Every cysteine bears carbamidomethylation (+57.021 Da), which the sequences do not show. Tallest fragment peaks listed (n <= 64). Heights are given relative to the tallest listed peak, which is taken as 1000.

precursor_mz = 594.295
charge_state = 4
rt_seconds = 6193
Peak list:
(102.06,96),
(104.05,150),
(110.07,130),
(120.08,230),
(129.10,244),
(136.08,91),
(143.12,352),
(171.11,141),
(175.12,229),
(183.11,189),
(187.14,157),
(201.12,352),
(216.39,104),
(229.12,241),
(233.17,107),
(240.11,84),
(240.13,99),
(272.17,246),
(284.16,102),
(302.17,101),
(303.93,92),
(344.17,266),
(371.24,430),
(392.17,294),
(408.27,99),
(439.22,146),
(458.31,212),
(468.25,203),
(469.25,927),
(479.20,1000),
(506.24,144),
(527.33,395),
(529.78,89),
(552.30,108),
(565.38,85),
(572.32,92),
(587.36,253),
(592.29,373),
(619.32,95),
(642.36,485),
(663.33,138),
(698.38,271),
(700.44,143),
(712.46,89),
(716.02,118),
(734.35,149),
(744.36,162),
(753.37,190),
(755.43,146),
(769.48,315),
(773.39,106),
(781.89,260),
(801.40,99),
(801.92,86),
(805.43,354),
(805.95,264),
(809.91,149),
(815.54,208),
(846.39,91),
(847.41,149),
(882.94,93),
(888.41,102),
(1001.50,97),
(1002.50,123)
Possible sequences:
  EVLDILKEELHTCMALSGCR - strong
PTMs: only the fixed ones; Elemental formula: C99H168N28O33S3; Theoretical neutral mass: 2373.1491 Da; Explained intensity: 30%; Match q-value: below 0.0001; Protein match: 2-Hydroxyacid oxidase 2 (Hao2, Q9NYQ2); Location: 319-338; Residues whose order the peaks leave open: E1-V2, L3-L6, K7-M14, G18-C19
Explained peaks: 102.06 is a1 | 104.05 is immonium M | 110.07 is immonium H | 175.12 is y1 | 201.12 is a2 | 229.12 is b2 | 240.11 is y4++ | 392.17 is y3 | 439.22 is b4-H2O | 479.20 is y4 | 552.30 is b5-H2O | 592.29 is y5 | 663.33 is y6 | 716.02 is y18+++ | 781.89 is b13-H2O++ | 846.39 is y14++ | 882.94 is b15-H2O++

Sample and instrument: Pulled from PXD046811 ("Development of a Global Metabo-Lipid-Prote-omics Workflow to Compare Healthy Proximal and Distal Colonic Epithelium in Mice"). The sample is from Mus musculus. Sample details: genotype: wild type; health: healthy. Enzymatic digestion was performed using trypsin. For these measurements the instrument was Q Exactive HF-X and fragmentation was done by HCD.